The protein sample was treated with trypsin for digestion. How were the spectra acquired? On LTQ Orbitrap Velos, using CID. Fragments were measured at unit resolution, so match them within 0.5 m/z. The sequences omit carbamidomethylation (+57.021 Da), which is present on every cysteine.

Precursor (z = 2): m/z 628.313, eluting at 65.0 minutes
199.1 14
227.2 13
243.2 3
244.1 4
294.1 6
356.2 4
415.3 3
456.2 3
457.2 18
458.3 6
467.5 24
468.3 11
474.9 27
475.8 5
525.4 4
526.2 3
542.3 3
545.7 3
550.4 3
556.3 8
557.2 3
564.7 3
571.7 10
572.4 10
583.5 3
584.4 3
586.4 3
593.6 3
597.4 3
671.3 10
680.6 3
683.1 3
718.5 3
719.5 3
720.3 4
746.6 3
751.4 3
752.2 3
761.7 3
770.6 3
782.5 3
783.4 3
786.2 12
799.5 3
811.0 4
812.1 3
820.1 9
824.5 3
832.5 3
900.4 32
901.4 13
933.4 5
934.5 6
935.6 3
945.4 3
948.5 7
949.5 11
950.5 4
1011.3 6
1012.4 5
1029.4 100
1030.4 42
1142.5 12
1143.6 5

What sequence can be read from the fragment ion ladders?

At charge 2+, a precursor m/z of 628.313 gives a neutral mass of 1254.611 Da.

y series, C-terminal residue first, counted from water plus a proton (19.018):
y2 294.1: +275.1 = possibly C(+57.02) + D, or F + K/Q, or K/Q + M(+15.99) (order not shown)
y3 457.2: +163.1 = Y
y4 556.3: +99.1 = V
y5 671.3: +115.0 = D
y6 786.2: +114.9 = D
y7 900.4: +114.2 = N
y8 1029.4: +129.0 = E
y9 1142.5: +113.1 = L/I
Last y ion to MH+: 113.1 = L/I

The b series is read from the N-terminus and starts from a proton (1.007):
b2 227.2: +226.2 = possibly E + P, or L/I + L/I (order not shown)
b3 356.2: +129.0 = E
b 799.5: +443.3 = a gap (residues unknown)
Beyond the last b ion, up to the whole peptide (MH+, less water): 438.1 = a gap (residues unknown)

Combined: LLENDDVY<gap 275.1>. These steps give only the mass of each gap. I and L are not distinguished.

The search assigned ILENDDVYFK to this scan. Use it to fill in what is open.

275.1: FK, 275.163 by calculation
The peptide's calculated mass is 1254.613 Da.

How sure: 99%
Assigned peaks: 1029.4 -> y8, 1030.4 -> y8 13C, 900.4 -> y7, 457.2 -> y3, 199.1 -> a2, 227.2 -> b2, 901.4 -> y7 13C, 1142.5 -> y9, 786.2 -> y6, 571.7 -> y9 2+, 671.3 -> y5, 556.3 -> y4, 294.1 -> y2, 1011.3 -> y8-H2O, 458.3 -> y3 13C, 934.5 -> a8, 1143.6 -> y9 13C, 356.2 -> b3, 557.2 -> y4 13C, 945.4 -> b8-NH3, 799.5 -> b7